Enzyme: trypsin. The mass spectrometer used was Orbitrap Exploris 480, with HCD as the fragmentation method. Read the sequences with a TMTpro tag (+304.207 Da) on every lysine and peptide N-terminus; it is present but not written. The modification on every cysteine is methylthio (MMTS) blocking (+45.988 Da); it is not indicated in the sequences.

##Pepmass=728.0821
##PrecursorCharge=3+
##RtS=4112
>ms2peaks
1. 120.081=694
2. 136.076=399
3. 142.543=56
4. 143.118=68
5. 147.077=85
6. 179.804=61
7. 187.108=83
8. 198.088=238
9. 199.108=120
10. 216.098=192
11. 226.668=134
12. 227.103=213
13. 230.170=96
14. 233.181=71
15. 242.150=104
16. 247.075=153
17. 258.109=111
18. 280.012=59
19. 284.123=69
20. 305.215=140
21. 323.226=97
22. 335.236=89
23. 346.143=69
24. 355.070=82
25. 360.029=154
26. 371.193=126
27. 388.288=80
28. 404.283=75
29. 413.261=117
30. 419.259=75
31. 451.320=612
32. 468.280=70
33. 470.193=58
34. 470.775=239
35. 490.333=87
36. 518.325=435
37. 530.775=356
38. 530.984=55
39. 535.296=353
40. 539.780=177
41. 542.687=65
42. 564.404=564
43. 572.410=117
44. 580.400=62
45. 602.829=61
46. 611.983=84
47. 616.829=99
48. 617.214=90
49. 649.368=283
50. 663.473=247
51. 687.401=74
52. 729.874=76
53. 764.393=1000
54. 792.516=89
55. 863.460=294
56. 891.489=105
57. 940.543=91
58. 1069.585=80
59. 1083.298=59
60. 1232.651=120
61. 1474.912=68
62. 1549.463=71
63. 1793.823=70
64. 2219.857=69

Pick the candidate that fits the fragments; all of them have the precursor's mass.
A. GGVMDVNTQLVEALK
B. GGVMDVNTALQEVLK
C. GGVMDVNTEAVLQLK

The answer is B, GGVMDVNTALQEVLK. The b and y ion matches total 7 for A, 9 for B and 7 for C.

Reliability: 0.99
Explained peaks: 451.320: y1, 564.404: y2, 663.473: y3, 792.516: y4, 419.259: b2, 518.325: b3, 649.368: b4, 764.393: b5, 863.460: b6, 490.333: a3, 346.143: VMD internal, 371.193: LQE internal, 305.215: intact tag